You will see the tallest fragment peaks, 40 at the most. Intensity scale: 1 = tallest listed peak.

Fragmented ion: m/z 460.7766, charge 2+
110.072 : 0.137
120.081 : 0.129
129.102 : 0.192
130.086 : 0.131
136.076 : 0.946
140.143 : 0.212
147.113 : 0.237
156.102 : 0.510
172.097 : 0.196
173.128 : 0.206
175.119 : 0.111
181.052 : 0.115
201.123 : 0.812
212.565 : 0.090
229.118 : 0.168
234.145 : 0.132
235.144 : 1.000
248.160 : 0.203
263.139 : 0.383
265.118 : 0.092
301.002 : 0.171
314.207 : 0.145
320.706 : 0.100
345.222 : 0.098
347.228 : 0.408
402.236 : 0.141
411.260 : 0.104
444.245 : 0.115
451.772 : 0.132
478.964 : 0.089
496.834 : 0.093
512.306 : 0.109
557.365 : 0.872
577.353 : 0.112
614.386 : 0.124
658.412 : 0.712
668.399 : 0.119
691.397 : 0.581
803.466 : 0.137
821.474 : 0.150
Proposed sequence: VYTPLK[Lactyl]K (90%)
PTMs: lactylation on K6
Formula: C44H73N9O12
Error: +0.8 ppm
Matched intensity: 57%
Bonds covered: 5 of 6
Residues the ladder does not order: P4-L5
Peaks accounted for:
y1	147.11
y2	347.23
y4	557.37
y5	658.41
y6	821.47
b2	263.14
y1-H2O	129.10
y1-NH3	130.09
y5-H2O^2	320.71
y6-H2O	803.47
y6-H2O^2	402.24
a2	235.14
precursor-H2O^2	451.77
YT internal	265.12
LK[Lactyl] internal	314.21
PLK[Lactyl] internal	411.26
TPLK[Lactyl] internal	512.31
Y immonium	136.08

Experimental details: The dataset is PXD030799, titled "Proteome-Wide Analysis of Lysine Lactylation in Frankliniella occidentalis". The sample is from Frankliniella sp. BIOUG14947-G11. The sample: material: whole insect; extract: anti-lactyllysine immunoaffinity enrichment. Protease: trypsin. Instrument: Q Exactive HF, HCD.